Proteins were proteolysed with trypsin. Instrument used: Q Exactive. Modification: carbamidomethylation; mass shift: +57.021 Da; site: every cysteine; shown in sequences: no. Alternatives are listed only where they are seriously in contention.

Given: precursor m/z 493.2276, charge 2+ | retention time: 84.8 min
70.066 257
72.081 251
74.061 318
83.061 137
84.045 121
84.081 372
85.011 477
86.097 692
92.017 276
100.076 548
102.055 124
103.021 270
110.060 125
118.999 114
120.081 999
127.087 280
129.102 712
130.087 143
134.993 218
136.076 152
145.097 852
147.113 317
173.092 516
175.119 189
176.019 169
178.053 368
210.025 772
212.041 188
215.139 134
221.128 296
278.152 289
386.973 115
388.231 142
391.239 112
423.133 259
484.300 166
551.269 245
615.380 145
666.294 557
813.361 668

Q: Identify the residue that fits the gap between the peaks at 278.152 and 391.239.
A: The interval measures 113.087 and matches leucine or isoleucine (L/I), residue mass 113.084.

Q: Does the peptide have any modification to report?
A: The answer is no.

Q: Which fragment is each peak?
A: y1 at 147.11; y2 at 278.15; y3 at 391.24; y4 at 551.27; y5 at 666.29; y6 at 813.36; b2 at 173.09; y1-H2O at 129.10; y1-NH3 at 130.09; a2 at 145.10; internal FDC at 423.13; Imm-T at 74.06; Imm-K-NH3 at 84.08; Imm-L/I at 86.10; Imm-F at 120.08

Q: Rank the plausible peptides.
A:
* ATFDCLMK: 0.99

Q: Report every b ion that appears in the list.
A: b2.